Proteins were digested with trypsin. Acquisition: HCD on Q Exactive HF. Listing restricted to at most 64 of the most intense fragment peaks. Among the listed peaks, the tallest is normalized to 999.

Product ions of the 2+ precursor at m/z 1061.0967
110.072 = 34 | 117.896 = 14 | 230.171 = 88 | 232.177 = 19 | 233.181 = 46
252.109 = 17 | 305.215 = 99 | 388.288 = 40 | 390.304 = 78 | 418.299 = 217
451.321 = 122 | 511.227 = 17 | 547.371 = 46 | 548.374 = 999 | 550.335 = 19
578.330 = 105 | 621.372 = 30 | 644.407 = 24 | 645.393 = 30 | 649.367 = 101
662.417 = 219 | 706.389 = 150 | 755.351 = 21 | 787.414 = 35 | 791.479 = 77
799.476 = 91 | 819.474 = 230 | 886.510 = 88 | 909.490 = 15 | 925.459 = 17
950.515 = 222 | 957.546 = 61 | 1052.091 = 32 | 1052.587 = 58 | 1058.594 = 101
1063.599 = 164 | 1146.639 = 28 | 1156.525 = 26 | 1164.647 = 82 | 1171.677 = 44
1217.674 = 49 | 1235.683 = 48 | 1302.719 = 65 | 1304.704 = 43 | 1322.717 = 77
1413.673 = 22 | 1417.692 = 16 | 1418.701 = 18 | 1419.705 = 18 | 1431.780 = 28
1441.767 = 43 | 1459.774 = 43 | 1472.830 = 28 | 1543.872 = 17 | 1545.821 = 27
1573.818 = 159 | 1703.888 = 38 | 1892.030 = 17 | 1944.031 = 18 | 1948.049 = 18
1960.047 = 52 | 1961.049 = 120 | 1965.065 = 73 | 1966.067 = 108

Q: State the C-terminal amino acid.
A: Lysine [K].

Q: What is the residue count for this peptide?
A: Peptide length = 14 residues.

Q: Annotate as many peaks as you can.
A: 451.321 (y1), 548.374 (y2), 662.417 (y3), 799.476 (y4), 886.510 (y5), 957.546 (y6), 1058.594 (y7), 1171.677 (y8), 1302.719 (y9), 1472.830 (y11), 1543.872 (y12), 1703.888 (y13), 418.299 (b1), 578.330 (b2), 649.367 (b3), 706.389 (b4), 819.474 (b5), 950.515 (b6), 1063.599 (b7), 1164.647 (b8), 1235.683 (b9), 1322.717 (b10), 1459.774 (b11), 1573.818 (b12), 787.414 (b12^2+), 644.407 (y3-H2O), 645.393 (y3-NH3), 1146.639 (b8-H2O), 1217.674 (b9-H2O), 1304.704 (b10-H2O), 1441.767 (b11-H2O), 390.304 (a1), 550.335 (a2), 621.372 (a3), 791.479 (a5), 1431.780 (a11), 1545.821 (a12), 1052.091 (p-H2O^2+), 1052.587 (p-NH3^2+), 252.109 (internal HN), 110.072 (H immonium), 305.215 (whole tag)

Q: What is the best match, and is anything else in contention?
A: (+304.21)-LC(+57.02)AGIMITASHNPK(+304.21), firm

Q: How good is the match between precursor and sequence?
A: Since the calculated m/z is 1061.0938, the error works out to +2.7 ppm.

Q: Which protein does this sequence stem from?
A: Phosphopentomutase (PGM2, Q96G03), residues 156 to 169.